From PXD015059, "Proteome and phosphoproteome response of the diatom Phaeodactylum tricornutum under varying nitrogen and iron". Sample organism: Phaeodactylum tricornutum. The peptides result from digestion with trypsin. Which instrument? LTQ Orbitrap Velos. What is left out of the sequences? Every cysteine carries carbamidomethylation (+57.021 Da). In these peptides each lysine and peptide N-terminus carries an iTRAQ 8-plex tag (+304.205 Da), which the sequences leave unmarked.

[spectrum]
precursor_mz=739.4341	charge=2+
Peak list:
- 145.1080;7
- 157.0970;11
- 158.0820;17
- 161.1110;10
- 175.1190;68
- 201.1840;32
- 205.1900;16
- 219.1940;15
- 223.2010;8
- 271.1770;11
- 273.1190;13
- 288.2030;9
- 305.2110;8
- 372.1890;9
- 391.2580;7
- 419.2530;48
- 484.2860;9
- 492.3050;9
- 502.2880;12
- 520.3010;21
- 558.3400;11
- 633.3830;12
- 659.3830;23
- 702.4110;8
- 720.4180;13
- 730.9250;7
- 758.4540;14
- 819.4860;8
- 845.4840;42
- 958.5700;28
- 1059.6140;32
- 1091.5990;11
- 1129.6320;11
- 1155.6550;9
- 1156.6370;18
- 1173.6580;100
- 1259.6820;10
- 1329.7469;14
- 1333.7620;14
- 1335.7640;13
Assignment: NTISVTGNVLR
Confidence: almost certain
Not ruled out: -
PTMs: only the fixed ones
Calculated monoisotopic mass: 1476.8567 Da
Error: -2.1 ppm
Intensity explained: 59%
Order not fixed by the main ion series: G7-N8
Peaks accounted for: {"175.12": "y1", "288.20": "y2", "558.34": "y5", "659.38": "y6", "758.45": "y7", "845.48": "y8", "958.57": "y9", "1059.61": "y10", "419.25": "b1", "520.30": "b2", "633.38": "b3", "720.42": "b4", "819.49": "b5", "1091.60": "b8", "271.18": "y2-NH3", "484.29": "y4-NH3", "502.29": "b2-H2O", "702.41": "b4-H2O", "391.26": "a1", "492.31": "a2", "730.93": "precursor-NH3++", "273.12": "internal-TGN", "372.19": "internal-VTGN", "305.21": "intact tag"}